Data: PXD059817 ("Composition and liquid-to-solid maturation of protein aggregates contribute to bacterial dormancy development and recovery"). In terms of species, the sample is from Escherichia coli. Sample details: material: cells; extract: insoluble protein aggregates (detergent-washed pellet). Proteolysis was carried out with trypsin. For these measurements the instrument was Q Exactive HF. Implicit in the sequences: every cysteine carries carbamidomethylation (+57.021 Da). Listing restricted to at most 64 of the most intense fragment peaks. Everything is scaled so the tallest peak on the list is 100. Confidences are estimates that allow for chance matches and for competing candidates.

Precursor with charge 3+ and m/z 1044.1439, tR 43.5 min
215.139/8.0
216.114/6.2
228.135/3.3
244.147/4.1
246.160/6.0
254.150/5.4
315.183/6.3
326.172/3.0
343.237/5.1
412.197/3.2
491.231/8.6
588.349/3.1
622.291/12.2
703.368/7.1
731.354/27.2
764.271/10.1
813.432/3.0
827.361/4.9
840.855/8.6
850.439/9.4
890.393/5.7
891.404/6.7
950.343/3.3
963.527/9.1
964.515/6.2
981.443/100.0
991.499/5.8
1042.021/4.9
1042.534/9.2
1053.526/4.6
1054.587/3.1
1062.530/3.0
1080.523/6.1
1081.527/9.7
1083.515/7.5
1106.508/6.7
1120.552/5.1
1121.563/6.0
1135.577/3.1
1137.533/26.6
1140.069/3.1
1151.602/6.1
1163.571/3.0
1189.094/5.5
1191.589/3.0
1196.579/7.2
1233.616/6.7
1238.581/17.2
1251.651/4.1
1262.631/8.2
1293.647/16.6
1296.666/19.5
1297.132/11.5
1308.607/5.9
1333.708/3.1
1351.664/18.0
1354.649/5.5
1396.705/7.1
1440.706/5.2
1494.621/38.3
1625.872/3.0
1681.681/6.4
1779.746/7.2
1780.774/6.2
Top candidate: LPMNFQPYDSDADWVITGVPFDMATSGR
Confidence in the match: 90%
Calculated mass: 3129.4212 Da; Explained intensity: 47%; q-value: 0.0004; Protein match: Agmatinase (speB, P60652); Protein's organism: Escherichia coli; Order not shown by the fragments: L1-Q6, P7-D9, S10-D13, W14-V15, P20-D22, M23-R28
Peaks accounted for: 215.139 internal-IT; 254.150 internal-GVP; 491.231 y9++; 622.291 y6; 731.354 b6; 981.443 y9; 1080.523 y10; 1106.508 b9; 1137.533 y11; 1238.581 y12; 1351.664 y13; 1494.621 b13; 1779.746 b15